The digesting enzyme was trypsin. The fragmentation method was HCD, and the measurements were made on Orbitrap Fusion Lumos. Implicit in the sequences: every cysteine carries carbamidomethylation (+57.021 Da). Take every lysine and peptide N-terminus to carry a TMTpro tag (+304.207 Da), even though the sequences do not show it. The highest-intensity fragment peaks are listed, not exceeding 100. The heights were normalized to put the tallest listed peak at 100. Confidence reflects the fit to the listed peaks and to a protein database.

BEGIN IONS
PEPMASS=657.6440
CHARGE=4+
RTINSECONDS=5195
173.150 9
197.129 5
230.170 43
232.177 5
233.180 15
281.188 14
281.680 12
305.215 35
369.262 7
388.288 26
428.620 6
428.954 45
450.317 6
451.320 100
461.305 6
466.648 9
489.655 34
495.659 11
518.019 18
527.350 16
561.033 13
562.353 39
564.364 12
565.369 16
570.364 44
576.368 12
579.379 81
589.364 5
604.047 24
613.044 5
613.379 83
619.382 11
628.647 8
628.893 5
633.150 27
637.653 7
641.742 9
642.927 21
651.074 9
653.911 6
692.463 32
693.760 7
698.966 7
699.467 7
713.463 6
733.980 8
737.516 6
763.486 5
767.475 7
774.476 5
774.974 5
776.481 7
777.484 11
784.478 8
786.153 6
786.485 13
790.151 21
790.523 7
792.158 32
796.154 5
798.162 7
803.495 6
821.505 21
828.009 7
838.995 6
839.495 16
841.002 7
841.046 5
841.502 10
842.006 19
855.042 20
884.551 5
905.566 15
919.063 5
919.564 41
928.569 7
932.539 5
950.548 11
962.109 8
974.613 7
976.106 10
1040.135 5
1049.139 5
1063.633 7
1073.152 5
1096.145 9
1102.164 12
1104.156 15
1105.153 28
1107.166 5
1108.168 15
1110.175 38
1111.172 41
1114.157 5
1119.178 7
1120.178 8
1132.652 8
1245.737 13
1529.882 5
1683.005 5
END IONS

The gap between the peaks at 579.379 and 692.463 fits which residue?
Subtraction gives 113.084, which matches the residue mass of leucine or isoleucine (L/I) (113.084).

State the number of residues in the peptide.
11 amino acid residues.

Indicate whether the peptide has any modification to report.
Yes, the peptide carries phosphorylation on S5.

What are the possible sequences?
KKDLS(ph)LEEIQK (0.99)

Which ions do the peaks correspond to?
y2-NH3++	281.680
intact tag	305.215
b1++	369.262
b3+++	428.954
y1+	451.320
b4+++	466.648
y2-NH3+	562.353
y2+	579.379
precursor-H3PO4++++	633.150
b3++	642.927
y3+	692.463
b4++	699.467
b5-H3PO4++	733.980
b1+	737.516
b6-H3PO4++	790.523
y4-H2O+	803.495
y4+	821.505
b7-H3PO4++	855.042
b8-H3PO4++	919.564
y5-H2O+	932.539
y5+	950.548
b9-H3PO4++	976.106
b10-H3PO4++	1040.135
y6+	1063.633
y7-H3PO4+	1132.652
y8-H3PO4+	1245.737